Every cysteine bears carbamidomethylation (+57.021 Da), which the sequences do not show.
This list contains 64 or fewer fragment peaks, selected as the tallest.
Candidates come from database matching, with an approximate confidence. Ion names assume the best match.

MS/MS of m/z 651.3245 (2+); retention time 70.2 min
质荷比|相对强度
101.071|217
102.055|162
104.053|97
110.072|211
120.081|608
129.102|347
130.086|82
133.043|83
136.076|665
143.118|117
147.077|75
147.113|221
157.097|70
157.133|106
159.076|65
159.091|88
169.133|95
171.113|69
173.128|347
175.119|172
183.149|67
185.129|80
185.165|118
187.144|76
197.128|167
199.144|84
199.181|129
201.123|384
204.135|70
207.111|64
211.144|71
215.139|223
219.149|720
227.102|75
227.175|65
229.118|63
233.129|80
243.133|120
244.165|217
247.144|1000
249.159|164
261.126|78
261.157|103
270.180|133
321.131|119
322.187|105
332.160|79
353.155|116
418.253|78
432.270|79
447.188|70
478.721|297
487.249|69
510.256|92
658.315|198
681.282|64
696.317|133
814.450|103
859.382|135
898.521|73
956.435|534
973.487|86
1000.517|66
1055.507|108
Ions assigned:
147.11 → y1
510.26 → y4
696.32 → y6
859.38 → y7
956.44 → y8
478.72 → y8^2+
1055.51 → y9
247.14 → b2
129.10 → y1-H2O
130.09 → y1-NH3
219.15 → a2
169.13 → int. VP-CO
197.13 → int. VP
199.14 → int. VV
332.16 → int. PYA
447.19 → int. PYAD
102.06 → imm. E
120.08 → imm. F
136.08 → imm. Y
Peptide call: FVVPYADAYEK
Est. probability: 99%
Precursor error: +0.4 ppm | Share of listed intensity explained: 52% | Bonds covered: 6 of 10 | Species: Giardia intestinalis

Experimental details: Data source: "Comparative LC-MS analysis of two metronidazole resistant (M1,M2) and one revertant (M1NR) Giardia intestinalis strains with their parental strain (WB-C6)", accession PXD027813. The sample was taken from Giardia lamblia ATCC 50803. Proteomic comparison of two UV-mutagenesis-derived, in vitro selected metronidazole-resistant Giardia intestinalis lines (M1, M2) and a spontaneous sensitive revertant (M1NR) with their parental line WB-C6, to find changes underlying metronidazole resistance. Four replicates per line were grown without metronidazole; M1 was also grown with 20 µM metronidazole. Sample details: material: trophozoite cells; medium: TYI-S-33; strain: WB-C6; genotype: parental, metronidazole sensitive. The protein sample was treated with trypsin for digestion. The instrument was Q Exactive Plus, and the fragmentation method was HCD.